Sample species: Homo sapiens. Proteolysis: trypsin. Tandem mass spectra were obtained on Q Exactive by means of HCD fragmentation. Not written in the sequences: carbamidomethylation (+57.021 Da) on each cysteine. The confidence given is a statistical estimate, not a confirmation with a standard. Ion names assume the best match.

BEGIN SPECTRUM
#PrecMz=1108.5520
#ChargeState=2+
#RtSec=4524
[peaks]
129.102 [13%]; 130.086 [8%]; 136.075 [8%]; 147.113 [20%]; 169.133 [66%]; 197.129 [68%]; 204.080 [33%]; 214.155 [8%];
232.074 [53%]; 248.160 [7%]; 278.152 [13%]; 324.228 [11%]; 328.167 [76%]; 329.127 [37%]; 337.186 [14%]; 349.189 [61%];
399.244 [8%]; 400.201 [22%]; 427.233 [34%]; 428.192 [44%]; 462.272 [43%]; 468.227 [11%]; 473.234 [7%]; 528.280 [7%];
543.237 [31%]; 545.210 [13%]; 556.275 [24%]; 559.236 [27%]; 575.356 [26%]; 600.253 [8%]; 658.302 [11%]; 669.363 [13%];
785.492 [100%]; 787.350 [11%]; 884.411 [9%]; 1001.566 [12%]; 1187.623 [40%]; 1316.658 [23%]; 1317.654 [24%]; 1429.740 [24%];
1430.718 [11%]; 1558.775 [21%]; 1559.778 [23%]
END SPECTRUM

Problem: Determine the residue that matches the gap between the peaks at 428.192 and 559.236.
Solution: The observed gap, 131.044, agrees with the residue mass of methionine (M), 131.040.

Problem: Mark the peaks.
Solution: y1 = 147.11, y2 = 278.15, y3 = 349.19, y4 = 462.27, y5 = 575.36, y7 = 785.49, y9 = 1001.57, y11 = 1187.62, y12 = 1316.66, y13 = 1429.74, b2 = 232.07, b3 = 329.13, b4 = 428.19, b5 = 559.24, b6 = 658.30, b7 = 787.35, y1-H2O = 129.10, y1-NH3 = 130.09, a2 = 204.08, a4 = 400.20, PV-CO internal = 169.13, PV internal = 197.13, PLL internal = 324.23, PVM internal = 328.17, PVMV internal = 427.23, PVMVE internal = 556.28, PVMVEL internal = 669.36, y12 iso1 = 1317.65

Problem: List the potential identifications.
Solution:
1) CAPVMVELEGETDPLLIAMK (prob. 0.99)

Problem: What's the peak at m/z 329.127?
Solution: For m/z 329.127, the assignment is b3: the first 3 residues (CAP), charge 1+.

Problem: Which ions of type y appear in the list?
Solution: y1, y2, y3, y4, y5, y7, y9, y11, y12 and y13.

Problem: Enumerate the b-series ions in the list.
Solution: b2, b3, b4, b5, b6 and b7.